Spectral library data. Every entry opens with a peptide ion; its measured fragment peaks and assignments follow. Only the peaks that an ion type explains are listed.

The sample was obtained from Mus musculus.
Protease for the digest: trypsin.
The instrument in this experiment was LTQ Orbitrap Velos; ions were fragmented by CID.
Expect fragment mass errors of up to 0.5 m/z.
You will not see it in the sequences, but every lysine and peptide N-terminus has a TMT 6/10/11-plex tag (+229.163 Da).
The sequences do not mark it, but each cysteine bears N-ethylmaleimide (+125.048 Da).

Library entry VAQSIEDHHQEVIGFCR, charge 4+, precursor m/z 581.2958
502.13 <661> <b11+++>, 535.18 <999> <b12+++>,
550.25 <65> <y3>, 572.74 <296> <b13+++>,
597.32 <73> <b4-H2O>, 607.25 <513> <y4>,
608.25 <152> <y4 iso1>, 615.36 <127> <b4>,
624.07 <178> <b9++>, 720.31 <318> <y5>,
721.36 <138> <y5 iso1>, 728.51 <35> <b5>,
752.55 <191> <b11++>, 789.05 <157> <y12-H2O++>,
798.10 <341> <y12++>, 802.08 <477> <b12++>,
819.37 <74> <y6>
Probability correct: 99%